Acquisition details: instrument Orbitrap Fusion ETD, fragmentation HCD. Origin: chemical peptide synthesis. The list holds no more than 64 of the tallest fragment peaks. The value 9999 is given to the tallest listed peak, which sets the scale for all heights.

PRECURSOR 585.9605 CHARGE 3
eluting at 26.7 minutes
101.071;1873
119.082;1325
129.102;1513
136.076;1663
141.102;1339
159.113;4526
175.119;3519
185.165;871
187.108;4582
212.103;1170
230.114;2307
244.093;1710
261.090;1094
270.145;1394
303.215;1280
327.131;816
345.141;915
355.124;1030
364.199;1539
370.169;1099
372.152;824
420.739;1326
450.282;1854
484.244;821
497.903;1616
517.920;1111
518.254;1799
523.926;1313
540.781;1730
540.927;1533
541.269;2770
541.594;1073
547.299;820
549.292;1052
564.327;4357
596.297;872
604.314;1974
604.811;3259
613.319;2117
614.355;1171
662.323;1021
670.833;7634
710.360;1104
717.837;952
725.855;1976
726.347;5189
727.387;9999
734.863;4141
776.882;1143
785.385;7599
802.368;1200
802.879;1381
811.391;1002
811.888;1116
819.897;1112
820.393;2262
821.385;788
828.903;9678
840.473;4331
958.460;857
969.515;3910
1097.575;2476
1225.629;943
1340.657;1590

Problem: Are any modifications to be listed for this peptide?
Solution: No, none to report.

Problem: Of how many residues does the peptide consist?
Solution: The peptide is 14 residues long.

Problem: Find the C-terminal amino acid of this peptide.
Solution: Arginine, written R.

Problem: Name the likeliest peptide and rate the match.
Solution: VSTQDQQEIYNFKR
Confidence: 99%

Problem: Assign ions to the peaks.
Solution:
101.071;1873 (Imm-Q)
119.082;1325 (unassigned)
129.102;1513 (unassigned)
136.076;1663 (Imm-Y)
141.102;1339 (unassigned)
159.113;4526 (a2)
175.119;3519 (y1)
185.165;871 (unassigned)
187.108;4582 (b2)
212.103;1170 (int TQ-18)
230.114;2307 (int TQ)
244.093;1710 (int QD)
261.090;1094 (unassigned)
270.145;1394 (b3-18)
303.215;1280 (y2)
327.131;816 (int TQD-18)
345.141;915 (int TQD)
355.124;1030 (unassigned)
364.199;1539 (y5^2+)
370.169;1099 (unassigned)
372.152;824 (int QDQ)
420.739;1326 (y6^2+)
450.282;1854 (y3)
484.244;821 (unassigned)
497.903;1616 (unassigned)
517.920;1111 (unassigned)
518.254;1799 (unassigned)
523.926;1313 (y12^3+)
540.781;1730 (y8-17^2+)
540.927;1533 (unassigned)
541.269;2770 (unassigned)
541.594;1073 (unassigned)
547.299;820 (y4-17)
549.292;1052 (y8^2+)
564.327;4357 (y4)
596.297;872 (unassigned)
604.314;1974 (y9-18^2+)
604.811;3259 (y9-17^2+)
613.319;2117 (y9^2+)
614.355;1171 (unassigned)
662.323;1021 (y10-17^2+)
670.833;7634 (y10^2+)
710.360;1104 (y5-17)
717.837;952 (unassigned)
725.855;1976 (y11-18^2+)
726.347;5189 (y11-17^2+)
727.387;9999 (y5)
734.863;4141 (y11^2+)
776.882;1143 (unassigned)
785.385;7599 (y12^2+)
802.368;1200 (unassigned)
802.879;1381 (unassigned)
811.391;1002 (unassigned)
811.888;1116 (unassigned)
819.897;1112 (y13-18^2+)
820.393;2262 (y13-17^2+)
821.385;788 (unassigned)
828.903;9678 (y13^2+)
840.473;4331 (y6)
958.460;857 (unassigned)
969.515;3910 (y7)
1097.575;2476 (y8)
1225.629;943 (y9)
1340.657;1590 (y10)